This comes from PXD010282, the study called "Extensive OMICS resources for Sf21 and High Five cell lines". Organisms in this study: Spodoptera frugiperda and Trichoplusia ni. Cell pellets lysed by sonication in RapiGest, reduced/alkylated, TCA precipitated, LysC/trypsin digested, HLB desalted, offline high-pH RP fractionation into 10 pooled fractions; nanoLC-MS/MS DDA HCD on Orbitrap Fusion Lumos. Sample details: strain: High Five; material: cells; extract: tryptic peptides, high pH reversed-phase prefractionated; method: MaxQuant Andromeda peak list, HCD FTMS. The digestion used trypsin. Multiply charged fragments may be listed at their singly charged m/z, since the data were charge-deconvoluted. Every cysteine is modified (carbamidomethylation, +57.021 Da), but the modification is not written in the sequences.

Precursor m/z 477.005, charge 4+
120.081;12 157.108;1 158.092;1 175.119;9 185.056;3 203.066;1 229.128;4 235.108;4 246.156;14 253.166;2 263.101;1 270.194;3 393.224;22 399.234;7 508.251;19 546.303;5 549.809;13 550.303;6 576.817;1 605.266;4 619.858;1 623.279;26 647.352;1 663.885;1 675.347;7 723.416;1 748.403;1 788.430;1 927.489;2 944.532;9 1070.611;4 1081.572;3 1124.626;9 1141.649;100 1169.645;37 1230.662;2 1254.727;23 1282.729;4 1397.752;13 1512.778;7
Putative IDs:
* RLEFELRPGALDDFAR	almost certain, 99%
Calculated mass: 1903.9904 Da
Explained intensity: 92%
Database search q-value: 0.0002
Source protein: 97 kDa heat shock protein isoform X1 (LOC113508321, A0A7E5X348)
Organism: Trichoplusia ni
Precursor neutral mass: 1903.991 Da
Stretches of unproven order: R1-L2, P8-G9
Peak identities:
1141.649: a(10)+
1169.645: b(10)+
623.279: y(5)+
1254.727: a(11)+
393.224: y(3)+
508.251: y(4)+
246.156: y(2)+
549.809: b(9)++
1397.752: b(12)+
120.081: Imm-F
175.119: y(1)+
944.532: b(7)+
675.347: b(5)+
1512.778: b(13)+
399.234: b(3)+
546.303: b(4)+
1282.729: b(11)+
235.108: int DF-CO
605.266: y(5)-H2O+
229.128: y(2)-NH3+
270.194: b(2)+
1081.572: b(9)-NH3+
1230.662: y(11)+
253.166: b(2)-NH3+
157.108: y(1)-H2O+
263.101: int DF
788.430: b(6)+
647.352: a(5)+
158.092: y(1)-NH3+
576.817: b(10)-NH3++